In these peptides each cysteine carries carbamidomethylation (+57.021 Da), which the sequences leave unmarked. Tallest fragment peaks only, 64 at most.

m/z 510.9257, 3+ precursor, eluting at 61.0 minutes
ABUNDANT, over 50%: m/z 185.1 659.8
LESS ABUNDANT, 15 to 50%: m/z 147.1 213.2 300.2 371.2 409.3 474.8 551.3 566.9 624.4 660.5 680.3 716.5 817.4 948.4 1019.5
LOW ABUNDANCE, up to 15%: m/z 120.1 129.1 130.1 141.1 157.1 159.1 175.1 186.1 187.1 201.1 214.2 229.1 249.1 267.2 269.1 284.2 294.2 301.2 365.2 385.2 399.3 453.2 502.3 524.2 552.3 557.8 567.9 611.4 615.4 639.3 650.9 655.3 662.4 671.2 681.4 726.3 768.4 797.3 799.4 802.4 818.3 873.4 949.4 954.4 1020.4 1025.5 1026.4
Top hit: VLADIAMHEGEAFK
Reliability: high, 99%
Modifications: none; Molecular formula: C68H107N17O21S; Error: +0.3 ppm; Cleavages seen: 12 of 13; From protein: Large ribosomal subunit protein bL20 (rplT, A0A147JBG1); Location: 94-107
Identified fragments: 120.1 Imm-F | 129.1 y1-H2O | 147.1 y1 | 185.1 a2 | 213.2 b2 | 284.2 b3 | 294.2 y2 | 365.2 y3 | 371.2 a4 | 399.3 b4 | 409.3 y7^2+ | 474.8 y8^2+ | 551.3 y5 | 552.3 y5 13C | 566.9 y10^2+ | 624.4 y11^2+ | 659.8 y12^2+ | 662.4 y6-H2O | 680.3 y6 | 681.4 y6 13C | 716.5 y13^2+ | 817.4 y7 | 818.3 y7 13C | 948.4 y8 | 949.4 y8 13C | 1019.5 y9 | 1020.4 y9 13C

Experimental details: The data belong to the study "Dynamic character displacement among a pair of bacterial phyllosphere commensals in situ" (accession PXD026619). Organisms in this study: Rhizobium sp. Leaf68 and Sphingomonas sp. Leaf257. Digestion enzyme: trypsin. Instrument used: Orbitrap Fusion. Fragmentation used: HCD. Low-resolution MS/MS; allow 0.5 m/z on fragment masses.